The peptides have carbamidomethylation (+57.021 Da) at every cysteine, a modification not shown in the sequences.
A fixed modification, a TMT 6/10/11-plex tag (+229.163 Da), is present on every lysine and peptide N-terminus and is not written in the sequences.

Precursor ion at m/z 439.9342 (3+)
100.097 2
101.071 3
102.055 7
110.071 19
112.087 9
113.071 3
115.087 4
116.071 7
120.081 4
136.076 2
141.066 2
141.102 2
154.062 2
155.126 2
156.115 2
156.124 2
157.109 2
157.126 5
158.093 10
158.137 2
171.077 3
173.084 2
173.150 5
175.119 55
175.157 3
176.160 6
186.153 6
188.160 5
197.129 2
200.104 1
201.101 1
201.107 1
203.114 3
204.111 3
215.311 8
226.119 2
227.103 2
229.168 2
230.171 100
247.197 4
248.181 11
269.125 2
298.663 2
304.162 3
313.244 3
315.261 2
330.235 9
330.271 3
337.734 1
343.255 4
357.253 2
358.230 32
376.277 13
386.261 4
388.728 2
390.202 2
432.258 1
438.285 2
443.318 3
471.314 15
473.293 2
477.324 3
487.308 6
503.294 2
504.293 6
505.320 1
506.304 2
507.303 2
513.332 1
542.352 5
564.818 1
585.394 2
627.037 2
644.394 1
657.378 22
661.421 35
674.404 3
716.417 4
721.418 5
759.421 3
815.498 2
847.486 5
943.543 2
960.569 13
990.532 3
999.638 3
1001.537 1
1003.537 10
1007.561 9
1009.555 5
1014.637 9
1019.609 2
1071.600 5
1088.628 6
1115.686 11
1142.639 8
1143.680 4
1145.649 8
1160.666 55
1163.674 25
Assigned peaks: 101.07 immonium Q, 102.06 immonium E, 112.09 immonium R-NH3, 157.11 y1-H2O, 158.09 y1-NH3, 175.12 y1, 230.17 tag ion, 304.16 y2, 330.24 a1, 358.23 b1, 388.73 y4²⁺, 443.32 a2, 471.31 b2, 542.35 b3, 644.39 y3-NH3, 657.38 b4, 661.42 y3, 759.42 y4-NH3, 847.49 y5, 943.54 y6-NH3, 960.57 y6, 1014.64 b5, 1115.69 a6, 1143.68 b6
Call: QLADKER
Chance of being right: 98%
Chemical formula: C51[13C]8H102N14[15N]2O17
Theoretical neutral mass: 1316.7818 Da
Error: -0.8 ppm
Bond coverage: 6 of 6
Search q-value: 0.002
Protein: Cytosolic iron-sulfur assembly component 2B (CIAO2B, Q9Y3D0)
Protein's organism: Homo sapiens
Neutral mass: 1316.781 Da
Residues whose order the peaks leave open: none

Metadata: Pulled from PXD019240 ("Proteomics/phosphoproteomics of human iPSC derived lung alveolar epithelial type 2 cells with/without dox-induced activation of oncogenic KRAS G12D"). Sample source (organism): Homo sapiens. Cleaved with trypsin. The measurements were made on Q Exactive HF-X. Fragment m/z values are singly charged equivalents where a charge could be assigned, and as recorded otherwise.